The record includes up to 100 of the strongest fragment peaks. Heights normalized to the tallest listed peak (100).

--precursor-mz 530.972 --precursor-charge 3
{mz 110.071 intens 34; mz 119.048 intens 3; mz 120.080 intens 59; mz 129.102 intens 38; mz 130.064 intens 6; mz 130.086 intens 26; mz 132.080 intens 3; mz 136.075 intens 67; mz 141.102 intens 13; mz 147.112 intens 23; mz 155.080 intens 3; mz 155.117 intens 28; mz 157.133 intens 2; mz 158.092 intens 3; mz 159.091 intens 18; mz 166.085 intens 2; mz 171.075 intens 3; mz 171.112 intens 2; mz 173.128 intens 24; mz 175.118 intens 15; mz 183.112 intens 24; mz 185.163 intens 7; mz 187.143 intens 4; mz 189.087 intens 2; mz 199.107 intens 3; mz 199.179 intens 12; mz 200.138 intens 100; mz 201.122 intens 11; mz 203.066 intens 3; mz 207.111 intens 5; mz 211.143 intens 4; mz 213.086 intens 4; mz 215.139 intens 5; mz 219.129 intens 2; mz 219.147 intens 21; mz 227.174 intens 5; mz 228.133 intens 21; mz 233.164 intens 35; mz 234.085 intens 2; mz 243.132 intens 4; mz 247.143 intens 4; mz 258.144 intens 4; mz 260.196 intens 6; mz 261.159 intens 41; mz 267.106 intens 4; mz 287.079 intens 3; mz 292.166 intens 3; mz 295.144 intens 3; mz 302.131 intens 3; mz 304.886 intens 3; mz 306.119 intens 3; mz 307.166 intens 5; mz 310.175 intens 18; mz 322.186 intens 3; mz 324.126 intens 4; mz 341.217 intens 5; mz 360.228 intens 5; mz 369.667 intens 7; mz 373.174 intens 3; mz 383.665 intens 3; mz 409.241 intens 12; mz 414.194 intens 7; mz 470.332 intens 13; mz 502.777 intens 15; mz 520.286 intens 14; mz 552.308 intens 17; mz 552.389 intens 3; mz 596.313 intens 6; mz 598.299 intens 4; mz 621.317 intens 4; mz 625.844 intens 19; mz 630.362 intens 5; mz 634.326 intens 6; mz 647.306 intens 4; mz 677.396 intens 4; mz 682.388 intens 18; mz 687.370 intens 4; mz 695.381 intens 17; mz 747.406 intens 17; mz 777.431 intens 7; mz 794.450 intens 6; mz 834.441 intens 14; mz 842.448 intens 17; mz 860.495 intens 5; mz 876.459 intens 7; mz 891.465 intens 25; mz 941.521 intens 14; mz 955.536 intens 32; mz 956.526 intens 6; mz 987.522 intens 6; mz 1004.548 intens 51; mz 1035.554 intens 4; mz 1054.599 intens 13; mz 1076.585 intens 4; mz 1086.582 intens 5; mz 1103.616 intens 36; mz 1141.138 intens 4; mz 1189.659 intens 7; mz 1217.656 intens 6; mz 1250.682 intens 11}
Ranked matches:
- NILFVINRPDVYK 99%
Chemical formula: C75H119N19O19; Share of listed intensity explained: 57%; Protein match: EGD2 (MEDL_24135, A0A8S3RTF5); Position in protein: 161-173; Order taken from the database: N1-I2, N7-R8, P9-D10
Peaks accounted for:
120.080	immonium F
129.102	y1-H2O+
130.086	y1-NH3+
136.075	immonium Y
147.112	y1+
199.179	int IL-CO
200.138	a2+
213.086	int PD
219.147	int FV-CO
227.174	int IL
228.133	b2+
233.164	int LF-CO
247.143	int FV
261.159	int LF
292.166	y2-H2O+
310.175	y2+
341.217	b3+
360.228	int LFV
409.241	y3+
502.777	y8++
552.308	y9++
621.317	y5+
625.844	y10++
682.388	y11++
891.465	y7+
987.522	y8-NH3+
1004.548	y8+
1086.582	y9-NH3+
1103.616	y9+
1250.682	y10+

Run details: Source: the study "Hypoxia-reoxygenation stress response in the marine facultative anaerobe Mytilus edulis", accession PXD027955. The sample was sourced from Mytilus edulis. Cleaved with trypsin. Which instrument? Q Exactive.